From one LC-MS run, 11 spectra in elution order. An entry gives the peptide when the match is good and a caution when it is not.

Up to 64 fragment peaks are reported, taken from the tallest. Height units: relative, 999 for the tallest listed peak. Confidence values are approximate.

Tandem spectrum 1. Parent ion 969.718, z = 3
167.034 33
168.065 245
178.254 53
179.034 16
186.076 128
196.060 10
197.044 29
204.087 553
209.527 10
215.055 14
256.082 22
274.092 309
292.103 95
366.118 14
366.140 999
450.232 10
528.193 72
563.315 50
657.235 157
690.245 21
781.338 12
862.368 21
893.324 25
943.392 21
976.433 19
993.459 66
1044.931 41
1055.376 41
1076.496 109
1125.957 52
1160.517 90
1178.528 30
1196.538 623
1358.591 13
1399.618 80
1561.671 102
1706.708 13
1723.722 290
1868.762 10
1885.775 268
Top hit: N(HexNAc4Hex5NeuAc1)NSDISSTR
Chance of being right: 0.90
Monoisotopic mass: 2906.1293 Da | Organism: Homo sapiens | Residues whose order the peaks leave open: N1-D4, S6-R9
Fragment annotation: 168.07 oxonium HexNAc-2H2O; 186.08 oxonium HexNAc-H2O; 204.09 oxonium HexNAc; 274.09 oxonium NeuAc-H2O; 292.10 oxonium NeuAc; 366.14 oxonium HexHexNAc; 450.23 y4; 528.19 oxonium Hex2HexNAc; 563.32 y5; 657.24 oxonium HexHexNAcNeuAc; 781.34 Y3(2+); 862.37 Y4(2+); 943.39 Y5(2+); 993.46 Y0; 1196.54 Y1; 1399.62 Y2; 1561.67 Y3; 1723.72 Y4; 1885.78 Y5

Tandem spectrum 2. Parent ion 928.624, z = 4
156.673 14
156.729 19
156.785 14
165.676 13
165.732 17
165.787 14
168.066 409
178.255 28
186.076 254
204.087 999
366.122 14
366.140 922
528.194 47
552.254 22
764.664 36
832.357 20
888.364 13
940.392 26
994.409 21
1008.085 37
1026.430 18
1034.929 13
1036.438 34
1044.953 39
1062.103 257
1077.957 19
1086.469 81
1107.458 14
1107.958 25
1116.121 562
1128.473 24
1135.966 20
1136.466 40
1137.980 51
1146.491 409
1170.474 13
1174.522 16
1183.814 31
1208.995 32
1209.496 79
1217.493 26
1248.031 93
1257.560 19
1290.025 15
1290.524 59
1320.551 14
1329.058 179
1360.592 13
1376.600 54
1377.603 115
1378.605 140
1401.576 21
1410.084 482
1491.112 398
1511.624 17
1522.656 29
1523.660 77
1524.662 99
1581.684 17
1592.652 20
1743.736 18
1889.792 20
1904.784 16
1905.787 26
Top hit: not identified

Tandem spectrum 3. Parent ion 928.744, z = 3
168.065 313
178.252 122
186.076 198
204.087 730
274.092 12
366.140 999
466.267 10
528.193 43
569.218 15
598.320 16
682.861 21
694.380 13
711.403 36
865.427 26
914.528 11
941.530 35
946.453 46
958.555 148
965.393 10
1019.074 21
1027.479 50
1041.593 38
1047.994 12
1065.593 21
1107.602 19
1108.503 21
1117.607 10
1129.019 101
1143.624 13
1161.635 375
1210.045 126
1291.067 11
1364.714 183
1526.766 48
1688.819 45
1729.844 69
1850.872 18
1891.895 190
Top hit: TPLTAN(HexNAc5Hex5)ITK
Chance of being right: 0.90
Monoisotopic mass: 2783.2105 Da | Residues whose order the peaks leave open: T1-N6, T8-K9
Fragment annotation: 168.07 oxonium HexNAc-2H2O; 186.08 oxonium HexNAc-H2O; 204.09 oxonium HexNAc; 366.14 oxonium HexHexNAc; 466.27 b5-H2O; 528.19 oxonium Hex2HexNAc; 598.32 b6; 682.86 Y2(2+); 694.38 b7-NH3; 711.40 b7; 958.56 Y0; 1161.64 Y1; 1364.71 Y2; 1526.77 Y3; 1688.82 Y4; 1850.87 Y5

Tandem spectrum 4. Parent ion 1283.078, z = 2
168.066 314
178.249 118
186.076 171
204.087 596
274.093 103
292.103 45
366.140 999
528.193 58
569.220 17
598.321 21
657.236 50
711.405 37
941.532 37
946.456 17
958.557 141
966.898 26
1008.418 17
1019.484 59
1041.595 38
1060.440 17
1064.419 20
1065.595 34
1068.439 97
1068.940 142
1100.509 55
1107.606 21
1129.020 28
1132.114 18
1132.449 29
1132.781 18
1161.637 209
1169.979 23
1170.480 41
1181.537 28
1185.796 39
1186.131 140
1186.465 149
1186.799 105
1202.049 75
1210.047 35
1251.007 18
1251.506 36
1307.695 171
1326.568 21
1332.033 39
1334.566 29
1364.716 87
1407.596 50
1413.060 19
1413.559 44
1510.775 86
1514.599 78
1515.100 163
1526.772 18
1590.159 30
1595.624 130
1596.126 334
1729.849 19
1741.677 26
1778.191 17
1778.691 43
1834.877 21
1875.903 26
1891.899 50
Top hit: TPLTANITK carrying about 1607 Da of N-glycan of unsettled composition
Chance of being right: 0.90
Fragment annotation: 168.07 oxonium HexNAc-2H2O; 186.08 oxonium HexNAc-H2O; 204.09 oxonium HexNAc; 366.14 oxonium HexHexNAc; 528.19 oxonium Hex2HexNAc; 598.32 b6; 711.41 b7; 958.56 Y0; 1161.64 Y1; 1307.70 Y1+Fuc; 1364.72 Y2; 1510.78 Y2+Fuc; 1526.77 Y3

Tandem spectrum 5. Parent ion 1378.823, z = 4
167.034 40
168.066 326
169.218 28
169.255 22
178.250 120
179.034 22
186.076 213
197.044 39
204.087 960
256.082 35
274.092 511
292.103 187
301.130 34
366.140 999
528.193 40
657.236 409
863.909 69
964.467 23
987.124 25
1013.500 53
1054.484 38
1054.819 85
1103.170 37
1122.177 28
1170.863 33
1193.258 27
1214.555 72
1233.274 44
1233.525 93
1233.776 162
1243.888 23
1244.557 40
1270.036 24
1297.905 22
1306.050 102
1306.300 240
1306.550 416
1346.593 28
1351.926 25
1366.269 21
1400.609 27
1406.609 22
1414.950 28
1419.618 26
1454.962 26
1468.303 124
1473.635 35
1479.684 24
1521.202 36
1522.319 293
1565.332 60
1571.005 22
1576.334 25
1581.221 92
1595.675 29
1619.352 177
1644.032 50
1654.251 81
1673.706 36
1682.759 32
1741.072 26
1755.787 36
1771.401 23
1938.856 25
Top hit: no confident match

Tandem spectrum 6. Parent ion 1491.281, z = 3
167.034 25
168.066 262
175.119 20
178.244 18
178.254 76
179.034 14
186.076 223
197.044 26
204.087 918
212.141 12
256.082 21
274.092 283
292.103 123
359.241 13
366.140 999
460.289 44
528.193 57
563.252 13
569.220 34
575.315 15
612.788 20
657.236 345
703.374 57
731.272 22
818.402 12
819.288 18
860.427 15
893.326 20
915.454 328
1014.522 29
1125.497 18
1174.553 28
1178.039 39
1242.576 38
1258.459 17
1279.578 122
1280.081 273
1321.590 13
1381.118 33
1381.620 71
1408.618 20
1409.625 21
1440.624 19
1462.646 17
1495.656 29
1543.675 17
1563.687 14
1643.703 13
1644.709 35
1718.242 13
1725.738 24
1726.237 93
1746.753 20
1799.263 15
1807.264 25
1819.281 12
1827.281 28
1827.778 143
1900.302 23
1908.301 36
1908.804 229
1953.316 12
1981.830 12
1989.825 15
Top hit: GLTFQQN(HexNAc5Hex5NeuAc1)ASSM(ox)C(cam)VPDQDTAIR
Chance of being right: 0.90
Monoisotopic mass: 4470.8195 Da | Residues whose order the peaks leave open: G1-A8, A19-I20
Fragment annotation: 168.07 oxonium HexNAc-2H2O; 175.12 y1; 186.08 oxonium HexNAc-H2O; 204.09 oxonium HexNAc; 274.09 oxonium NeuAc-H2O; 292.10 oxonium NeuAc; 359.24 y3; 366.14 oxonium HexHexNAc; 460.29 y4; 528.19 oxonium Hex2HexNAc; 575.32 y5; 657.24 oxonium HexHexNAcNeuAc; 703.37 y6; 818.40 y7; 860.43 b8; 915.45 y8; 1014.52 y9; 1174.55 y10; 1178.04 Y0(2+); 1279.58 Y1(2+); 1280.08 Y1(2+) M+1; 1321.59 y11; 1381.12 Y2(2+); 1381.62 Y2(2+) M+1; 1408.62 y12; 1409.63 y12 M+1; 1440.62 b13; 1495.66 y13

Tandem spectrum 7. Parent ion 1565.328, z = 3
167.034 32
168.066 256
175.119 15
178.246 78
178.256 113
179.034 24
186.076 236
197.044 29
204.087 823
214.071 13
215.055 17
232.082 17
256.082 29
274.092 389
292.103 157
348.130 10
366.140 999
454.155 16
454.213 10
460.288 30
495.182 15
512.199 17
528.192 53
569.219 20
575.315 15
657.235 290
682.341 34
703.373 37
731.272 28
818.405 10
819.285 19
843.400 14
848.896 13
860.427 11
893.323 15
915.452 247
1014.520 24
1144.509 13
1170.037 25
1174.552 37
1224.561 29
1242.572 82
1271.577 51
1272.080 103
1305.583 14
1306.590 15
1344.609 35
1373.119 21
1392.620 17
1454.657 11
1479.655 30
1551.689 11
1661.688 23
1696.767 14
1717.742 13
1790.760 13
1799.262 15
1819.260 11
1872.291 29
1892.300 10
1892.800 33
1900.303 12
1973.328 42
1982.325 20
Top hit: GLTFQQNASSMC(cam)VPDQDTAIR, glycosylated (about 2353 Da of glycan, composition uncertain), taking the precursor as the M+2 isotope peak
Chance of being right: 0.90
Fragment annotation: 168.07 oxonium HexNAc-2H2O; 175.12 y1; 186.08 oxonium HexNAc-H2O; 204.09 oxonium HexNAc; 366.14 oxonium HexHexNAc; 460.29 y4; 528.19 oxonium Hex2HexNAc; 575.32 y5; 703.37 y6; 818.41 y7; 843.40 b8-NH3; 860.43 b8; 915.45 y8; 1014.52 y9; 1170.04 Y0(2+); 1174.55 y10; 1271.58 Y1(2+); 1272.08 Y1(2+) M+1; 1305.58 y11; 1306.59 y11 M+1; 1373.12 Y2(2+); 1392.62 y12; 1479.66 y13

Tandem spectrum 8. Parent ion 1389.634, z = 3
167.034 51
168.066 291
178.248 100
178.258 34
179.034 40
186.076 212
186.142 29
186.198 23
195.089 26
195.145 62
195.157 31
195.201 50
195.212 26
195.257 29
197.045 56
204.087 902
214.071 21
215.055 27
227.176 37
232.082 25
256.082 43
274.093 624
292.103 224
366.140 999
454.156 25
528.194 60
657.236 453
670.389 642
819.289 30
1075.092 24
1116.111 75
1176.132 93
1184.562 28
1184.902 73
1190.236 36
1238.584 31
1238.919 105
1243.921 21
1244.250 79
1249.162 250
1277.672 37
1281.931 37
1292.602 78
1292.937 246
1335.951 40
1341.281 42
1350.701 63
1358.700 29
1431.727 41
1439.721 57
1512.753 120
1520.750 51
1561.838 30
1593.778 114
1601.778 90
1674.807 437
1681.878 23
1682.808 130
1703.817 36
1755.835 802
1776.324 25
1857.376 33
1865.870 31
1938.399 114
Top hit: not identified

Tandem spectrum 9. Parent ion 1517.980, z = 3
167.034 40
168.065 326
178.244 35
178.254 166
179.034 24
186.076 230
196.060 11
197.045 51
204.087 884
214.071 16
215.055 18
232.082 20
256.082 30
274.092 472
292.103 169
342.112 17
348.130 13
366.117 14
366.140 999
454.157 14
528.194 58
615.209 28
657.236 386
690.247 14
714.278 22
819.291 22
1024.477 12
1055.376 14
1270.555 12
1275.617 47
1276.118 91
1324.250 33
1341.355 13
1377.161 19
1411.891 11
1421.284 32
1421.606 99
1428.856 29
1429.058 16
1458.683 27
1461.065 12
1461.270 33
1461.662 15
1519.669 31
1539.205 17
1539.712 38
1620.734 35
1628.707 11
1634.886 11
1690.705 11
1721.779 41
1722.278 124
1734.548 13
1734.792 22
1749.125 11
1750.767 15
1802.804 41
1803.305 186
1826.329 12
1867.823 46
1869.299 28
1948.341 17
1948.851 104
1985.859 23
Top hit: no reliable match

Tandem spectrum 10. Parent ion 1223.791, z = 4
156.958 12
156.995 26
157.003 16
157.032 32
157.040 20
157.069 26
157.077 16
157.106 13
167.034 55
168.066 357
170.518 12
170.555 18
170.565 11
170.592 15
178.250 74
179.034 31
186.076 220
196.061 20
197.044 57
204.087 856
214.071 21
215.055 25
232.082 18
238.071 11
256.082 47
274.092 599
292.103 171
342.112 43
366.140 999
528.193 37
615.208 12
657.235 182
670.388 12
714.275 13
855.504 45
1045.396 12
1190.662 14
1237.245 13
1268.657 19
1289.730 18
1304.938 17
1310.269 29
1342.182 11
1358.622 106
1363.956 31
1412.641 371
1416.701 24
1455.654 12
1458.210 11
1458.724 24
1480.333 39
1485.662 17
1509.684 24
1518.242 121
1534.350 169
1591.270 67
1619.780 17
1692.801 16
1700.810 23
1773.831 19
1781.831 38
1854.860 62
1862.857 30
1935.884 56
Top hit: TIDRLAGKPTHVN(HexNAc4Hex5Fuc1NeuAc1)VSVVMAEVDGTC(cam)Y
Chance of being right: 0.90
Monoisotopic mass: 4891.1295 Da | Organism: Homo sapiens | Residues whose order the peaks leave open: T1-A6, G7-K8, P9-H11, N13-V17, M18-E20, D22-T24, C25-Y26
Fragment annotation: 168.07 oxonium HexNAc-2H2O; 186.08 oxonium HexNAc-H2O; 204.09 oxonium HexNAc; 274.09 oxonium NeuAc-H2O; 292.10 oxonium NeuAc; 342.11 y2; 366.14 oxonium HexHexNAc; 528.19 oxonium Hex2HexNAc; 615.21 y5; 657.24 oxonium HexHexNAcNeuAc; 670.39 b6; 714.28 y6; 855.50 b8; 1045.40 y9; 1190.66 b11; 1289.73 b12; 1416.70 Y0(2+); 1518.24 Y1(2+); 1591.27 Y1+Fuc(2+); 1619.78 Y2(2+); 1692.80 Y2+Fuc(2+); 1700.81 Y3(2+); 1781.83 Y4(2+)

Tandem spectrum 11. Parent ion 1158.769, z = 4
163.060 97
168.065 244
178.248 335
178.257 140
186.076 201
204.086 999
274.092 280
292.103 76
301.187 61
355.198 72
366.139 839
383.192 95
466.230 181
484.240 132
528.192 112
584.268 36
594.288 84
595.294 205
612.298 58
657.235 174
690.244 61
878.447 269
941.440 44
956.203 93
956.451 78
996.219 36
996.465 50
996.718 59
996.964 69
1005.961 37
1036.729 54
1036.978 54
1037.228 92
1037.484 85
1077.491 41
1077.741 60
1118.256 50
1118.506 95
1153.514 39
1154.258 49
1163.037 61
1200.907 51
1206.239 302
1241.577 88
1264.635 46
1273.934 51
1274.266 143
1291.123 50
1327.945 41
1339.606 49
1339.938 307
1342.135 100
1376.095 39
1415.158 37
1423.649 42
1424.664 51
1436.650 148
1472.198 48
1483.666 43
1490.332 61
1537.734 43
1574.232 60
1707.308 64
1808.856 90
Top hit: SLGNVNFTVSAEALESQELC(cam)GTEVPSVPEHGR carrying about 1216 Da of N-glycan of unsettled composition, taking the precursor as the M+2 isotope peak
Chance of being right: 0.90
Fragment annotation: 168.07 oxonium HexNAc-2H2O; 186.08 oxonium HexNAc-H2O; 204.09 oxonium HexNAc; 366.14 oxonium HexHexNAc; 528.19 oxonium Hex2HexNAc; 595.29 y5; 878.45 y8; 941.44 y17(2+); 996.22 Y3(4+); 996.47 Y3(4+) M+1; 996.72 Y3(4+) M+2; 996.96 y18-H2O(2+); 1005.96 y18(2+); 1036.73 Y4(4+); 1036.98 Y4(4+) M+1; 1037.23 Y4(4+) M+2; 1037.48 Y4(4+) M+3; 1206.24 Y1(3+); 1241.58 y23(2+); 1264.64 y12; 1273.93 Y2(3+); 1274.27 Y2(3+) M+1; 1291.12 y24(2+); 1327.95 Y3(3+); 1415.16 y26(2+); 1424.66 y13; 1472.20 y27(2+); 1537.73 y14; 1707.31 Y0(2+); 1808.86 Y1(2+)

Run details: Sample source (organism): Homo sapiens. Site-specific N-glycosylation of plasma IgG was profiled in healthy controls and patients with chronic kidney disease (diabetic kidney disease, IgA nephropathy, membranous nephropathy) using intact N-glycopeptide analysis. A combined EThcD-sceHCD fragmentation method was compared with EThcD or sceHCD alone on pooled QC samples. The protease used was trypsin. Acquisition: HCD on Orbitrap Fusion Lumos.